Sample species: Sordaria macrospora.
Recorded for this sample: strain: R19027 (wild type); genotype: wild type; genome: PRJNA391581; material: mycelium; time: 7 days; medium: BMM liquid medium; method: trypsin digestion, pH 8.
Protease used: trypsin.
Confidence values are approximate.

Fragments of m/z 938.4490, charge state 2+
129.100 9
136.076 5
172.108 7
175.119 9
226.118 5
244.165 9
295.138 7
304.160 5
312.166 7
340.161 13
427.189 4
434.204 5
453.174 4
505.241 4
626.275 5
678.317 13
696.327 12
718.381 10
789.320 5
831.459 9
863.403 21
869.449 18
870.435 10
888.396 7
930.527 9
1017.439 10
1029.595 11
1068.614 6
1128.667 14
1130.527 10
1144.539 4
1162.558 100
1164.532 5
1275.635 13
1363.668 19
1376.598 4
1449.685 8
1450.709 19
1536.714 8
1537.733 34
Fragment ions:
175.119  y1
304.160  y2
863.403  y6
1162.558  y9
1275.635  y10
1449.685  y12
1536.714  y13
340.161  b5
427.189  b6
1144.539  y9-H2O
696.327  b9-H2O
312.166  a5
226.118  internal PGA
ID: GGPGASSSLPTTPFWEER, 90%
Modified residues: none | Molecular formula: C83H122N22O28 | Monoisotopic mass: 1874.8799 Da | Error: +1.9 ppm | Matched intensity: 43% | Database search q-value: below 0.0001 | Protein's organism: Sordaria macrospora | Precursor neutral mass: 1874.883 Da